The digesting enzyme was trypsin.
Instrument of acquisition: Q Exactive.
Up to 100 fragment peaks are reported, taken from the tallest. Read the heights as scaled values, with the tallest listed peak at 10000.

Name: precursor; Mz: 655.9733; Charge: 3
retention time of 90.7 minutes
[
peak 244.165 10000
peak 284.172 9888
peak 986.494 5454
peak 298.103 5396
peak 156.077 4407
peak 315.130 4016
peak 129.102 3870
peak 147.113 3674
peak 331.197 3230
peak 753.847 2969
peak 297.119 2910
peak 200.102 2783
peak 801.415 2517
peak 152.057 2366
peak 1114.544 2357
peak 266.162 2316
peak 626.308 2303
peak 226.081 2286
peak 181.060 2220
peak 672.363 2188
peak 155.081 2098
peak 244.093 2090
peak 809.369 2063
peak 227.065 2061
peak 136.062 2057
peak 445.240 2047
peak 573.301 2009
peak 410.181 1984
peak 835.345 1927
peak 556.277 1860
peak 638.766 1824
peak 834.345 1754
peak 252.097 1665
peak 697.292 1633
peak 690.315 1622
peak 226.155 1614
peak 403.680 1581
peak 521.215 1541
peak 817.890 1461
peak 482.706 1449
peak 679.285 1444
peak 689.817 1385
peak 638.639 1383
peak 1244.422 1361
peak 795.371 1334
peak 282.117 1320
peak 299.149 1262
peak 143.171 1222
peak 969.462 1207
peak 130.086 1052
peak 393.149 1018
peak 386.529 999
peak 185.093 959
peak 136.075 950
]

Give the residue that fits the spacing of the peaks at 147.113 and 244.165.
Observed 97.052, residue mass 97.053, matched to proline (P).

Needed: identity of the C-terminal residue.
K = lysine.

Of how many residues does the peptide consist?
18 amino acid residues.

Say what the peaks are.
| m/z | ion |
|---|---|
| 129.10 | y1-18 |
| 130.09 | y1-17 |
| 147.11 | y1 |
| 185.09 | int SP |
| 200.10 | int AQ |
| 226.08 | b2-18 |
| 226.16 | y2-18 |
| 227.07 | b2-17 |
| 244.09 | b2 |
| 244.17 | y2 |
| 282.12 | int GSH |
| 297.12 | b3-18 |
| 298.10 | b3-17 |
| 315.13 | b3 |
| 331.20 | y3 |
| 410.18 | int QGSH |
| 445.24 | y4 |
| 556.28 | y5-17 |
| 573.30 | y5 |
| 626.31 | y11^2+ |
| 638.77 | b12-18^2+ |
| 672.36 | y6 |
| 689.82 | y13-17^2+ |
| 690.32 | y13-17^2+ M+1 |
| 697.29 | b7-18 |
| 753.85 | y14-17^2+ |
| 801.42 | y7 |
| 817.89 | y15-17^2+ |
| 834.35 | b8-18 |
| 835.35 | b8-17 |
| 969.46 | y9-17 |
| 986.49 | y9 |
| 1114.54 | y10 |

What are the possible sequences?
QDAQQGSHQGQEVQNSPK
ID confidence: 99%

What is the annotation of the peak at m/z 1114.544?
m/z 1114.544 = y10; the last 10 residues (QGQEVQNSPK), charge 1+.